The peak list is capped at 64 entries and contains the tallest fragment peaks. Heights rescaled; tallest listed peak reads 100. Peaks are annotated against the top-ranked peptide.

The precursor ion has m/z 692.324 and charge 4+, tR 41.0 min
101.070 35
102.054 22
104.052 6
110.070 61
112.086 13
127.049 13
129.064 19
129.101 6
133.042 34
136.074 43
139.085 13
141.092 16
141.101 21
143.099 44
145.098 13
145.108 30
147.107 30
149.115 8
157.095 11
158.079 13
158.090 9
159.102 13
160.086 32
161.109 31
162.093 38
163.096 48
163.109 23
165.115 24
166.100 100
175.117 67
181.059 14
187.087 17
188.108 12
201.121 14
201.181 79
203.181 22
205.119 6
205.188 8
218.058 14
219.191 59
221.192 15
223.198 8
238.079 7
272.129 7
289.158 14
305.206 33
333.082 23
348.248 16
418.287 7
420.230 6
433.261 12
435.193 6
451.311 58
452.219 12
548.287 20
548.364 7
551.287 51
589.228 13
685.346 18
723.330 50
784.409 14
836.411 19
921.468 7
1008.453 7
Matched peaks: 175.117 y1 +R, 289.158 y2 +N, 452.219 y3 +Y, 551.287 y4 +V, 723.330 y6 +GD, 836.411 y7 +L, 1008.453 y9 +GD, 433.261 b1 +[iTRAQ8plex]-Q, 548.287 b2 +D, 685.346 b3 +H, 784.409 b4 +V, 921.468 b5 +H, 158.090 y1-NH3, 272.129 y2-NH3, 435.193 y3-NH3, 333.082 internal C[Carbamidomethyl]GD, 101.070 immonium Q, 104.052 immonium M, 110.070 immonium H, 112.086 immonium R-NH3, 133.042 immonium C(cam), 136.074 immonium Y, 305.206 intact tag
Candidates, best first:
1. [iTRAQ8plex]-QDHVHIMSM[Oxidation]AQC[Carbamidomethyl]GDLGDVYNR: weak
2. [iTRAQ8plex]-QDHVHIM[Oxidation]SMAQC[Carbamidomethyl]GDLGDVYNR: weak
Source protein: arginine kinase (Argk3, Q9VF23)
Residues: 318-338

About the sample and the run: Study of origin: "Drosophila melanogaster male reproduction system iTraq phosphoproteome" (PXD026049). The sample originates from Drosophila melanogaster. Experimental condition: material: male reproductive system (testis, accessory gland, ejaculatory duct, ejaculatory bulb); extract: TiO2 phosphopeptide enrichment; mixed conditions: Wolbachia wMel-infected and uninfected males, 3 replicates each. Protein digestion was performed with trypsin. Instrument = Q Exactive HF; fragmentation = HCD.